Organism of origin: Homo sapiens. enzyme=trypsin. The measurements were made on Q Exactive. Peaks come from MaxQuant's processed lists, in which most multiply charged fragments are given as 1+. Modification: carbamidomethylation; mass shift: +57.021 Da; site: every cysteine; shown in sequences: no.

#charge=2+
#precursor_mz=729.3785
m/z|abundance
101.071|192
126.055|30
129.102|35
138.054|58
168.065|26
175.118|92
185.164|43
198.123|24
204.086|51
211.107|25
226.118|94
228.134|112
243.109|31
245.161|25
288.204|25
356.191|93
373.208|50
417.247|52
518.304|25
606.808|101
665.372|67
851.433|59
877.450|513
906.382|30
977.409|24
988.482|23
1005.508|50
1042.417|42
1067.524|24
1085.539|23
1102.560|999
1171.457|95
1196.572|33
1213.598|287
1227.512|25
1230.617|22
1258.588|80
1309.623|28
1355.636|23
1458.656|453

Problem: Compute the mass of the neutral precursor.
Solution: 1456.742 Da, i.e. (m/z − 1.00728) × 2.

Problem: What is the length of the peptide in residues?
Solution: It contains 12 residues.

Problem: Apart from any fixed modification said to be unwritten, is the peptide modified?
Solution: No, none.

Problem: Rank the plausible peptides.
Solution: LNQPQPDFTKNR
P(correct): 99%

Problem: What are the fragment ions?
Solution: y9 1102.560 | y7 877.450 | y10-NH3 1213.598 | Imm-Q 101.071 | b2 228.134 | y10-H2O++ 606.808 | QP internal 226.118 | b3 356.191 | y1 175.118 | y5 665.372 | y8 1005.508 | NQ internal 243.109 | b2-NH3 211.107 | y4 518.304 | QP-CO internal 198.123 | y8-NH3 988.482 | y9-NH3 1085.539 | y10 1230.617

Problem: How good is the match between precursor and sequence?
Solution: The mass error is +0.1 ppm, as the calculated m/z is 729.3784.